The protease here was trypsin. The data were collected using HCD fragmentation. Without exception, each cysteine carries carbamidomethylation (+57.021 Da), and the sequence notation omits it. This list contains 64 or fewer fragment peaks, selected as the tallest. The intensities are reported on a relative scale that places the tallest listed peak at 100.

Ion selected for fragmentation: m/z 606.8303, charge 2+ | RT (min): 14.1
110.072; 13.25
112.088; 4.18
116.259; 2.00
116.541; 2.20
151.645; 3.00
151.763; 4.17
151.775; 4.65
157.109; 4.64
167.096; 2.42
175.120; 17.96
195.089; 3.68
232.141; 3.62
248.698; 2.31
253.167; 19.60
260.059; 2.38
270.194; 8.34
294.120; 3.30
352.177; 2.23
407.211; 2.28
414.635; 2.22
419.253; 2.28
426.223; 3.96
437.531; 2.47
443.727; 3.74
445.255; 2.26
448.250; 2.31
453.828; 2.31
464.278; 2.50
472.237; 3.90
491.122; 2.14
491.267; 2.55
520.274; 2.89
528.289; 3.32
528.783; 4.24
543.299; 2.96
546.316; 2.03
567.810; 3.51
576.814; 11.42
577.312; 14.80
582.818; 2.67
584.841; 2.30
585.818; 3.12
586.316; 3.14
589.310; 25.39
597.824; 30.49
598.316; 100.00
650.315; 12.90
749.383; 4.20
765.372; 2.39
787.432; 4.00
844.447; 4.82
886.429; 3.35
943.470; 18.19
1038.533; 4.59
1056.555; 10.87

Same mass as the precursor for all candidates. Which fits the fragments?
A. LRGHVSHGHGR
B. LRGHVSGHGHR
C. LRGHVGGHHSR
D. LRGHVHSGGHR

LRGHVSHGHGR, listed as A. The number of matched b and y ions is 15 for A, 11 for B, 10 for C and 13 for D.

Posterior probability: 98%
Annotated peaks: 110.072 = H immonium, 112.088 = R-NH3 immonium, 157.109 = y1-H2O, 175.120 = y1, 195.089 = int. GH, 232.141 = y2, 253.167 = b2-NH3, 270.194 = b2, 352.177 = y3-NH3, 426.223 = y4, 443.727 = y8^2, 464.278 = b4, 472.237 = y9^2, 491.267 = b9^2, 546.316 = b5-NH3, 597.824 = precursor-H2O^2, 598.316 = precursor-NH3^2, 650.315 = y6, 749.383 = y7, 787.432 = b7, 844.447 = b8, 886.429 = y8, 943.470 = y9, 1038.533 = b10